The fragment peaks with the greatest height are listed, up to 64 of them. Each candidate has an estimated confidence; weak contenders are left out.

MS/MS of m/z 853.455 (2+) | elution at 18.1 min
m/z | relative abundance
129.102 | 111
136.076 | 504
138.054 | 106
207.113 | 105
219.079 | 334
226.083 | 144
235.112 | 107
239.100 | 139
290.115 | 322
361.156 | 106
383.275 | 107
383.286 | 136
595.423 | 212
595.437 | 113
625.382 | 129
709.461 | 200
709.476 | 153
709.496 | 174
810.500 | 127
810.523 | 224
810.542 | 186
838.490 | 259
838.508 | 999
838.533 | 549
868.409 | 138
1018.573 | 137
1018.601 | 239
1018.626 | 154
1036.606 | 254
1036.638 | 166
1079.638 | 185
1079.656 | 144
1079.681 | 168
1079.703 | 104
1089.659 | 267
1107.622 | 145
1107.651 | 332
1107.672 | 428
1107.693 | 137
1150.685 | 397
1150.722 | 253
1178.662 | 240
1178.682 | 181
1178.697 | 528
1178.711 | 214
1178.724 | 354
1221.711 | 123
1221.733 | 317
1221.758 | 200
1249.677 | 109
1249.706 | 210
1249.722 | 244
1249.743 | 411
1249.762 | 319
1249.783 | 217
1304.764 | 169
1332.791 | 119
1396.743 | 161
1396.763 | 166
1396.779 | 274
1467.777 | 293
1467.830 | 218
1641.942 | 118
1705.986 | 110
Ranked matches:
  ILRVINEPTAAAM[Oxidation]AYG, 99%
Modifications: oxidation on M13 | Formula: C75H124N20O23S | Monoisotopic mass: 1704.8869 Da | Bond coverage: 10 of 15 | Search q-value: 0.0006 | Protein: Heat shock 70 kDa protein 13 (HSPA13, P48723) | Protein's organism: Homo sapiens | Precursor neutral mass: 1704.895 Da | Residues the ladder does not order: I1-R3, V4-I5, P8-T9, Y15-G16
Matched peaks: 239.100 y2 | 383.275 b3 | 595.423 b5 | 709.476 b6 | 838.508 b7 | 1036.606 b9 | 1107.651 b10 | 1178.682 b11 | 1249.722 b12 | 1396.763 b13 | 1467.777 b14 | 1018.601 b9-H2O | 1089.659 b10-H2O | 1079.656 a10 | 1150.685 a11 | 290.115 int AAM[Oxidation] | 136.076 imm. Y

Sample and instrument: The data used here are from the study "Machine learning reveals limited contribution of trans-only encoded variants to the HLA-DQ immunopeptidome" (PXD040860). In terms of species, the sample is from Homo sapiens. Recorded for this sample: run type: fraction series; strain: IHW09090; material: HLA-homozygous B lymphoblastoid cells; medium: RPMI with 15% fetal bovine serum and sodium pyruvate; extract: HLA-DQ-bound peptides (SPVL3 antibody affinity eluate); fraction: RP-HPLC fraction 22. The peptides were analyzed without enzymatic digestion. The experiment used TripleTOF 5600 as its mass spectrometer.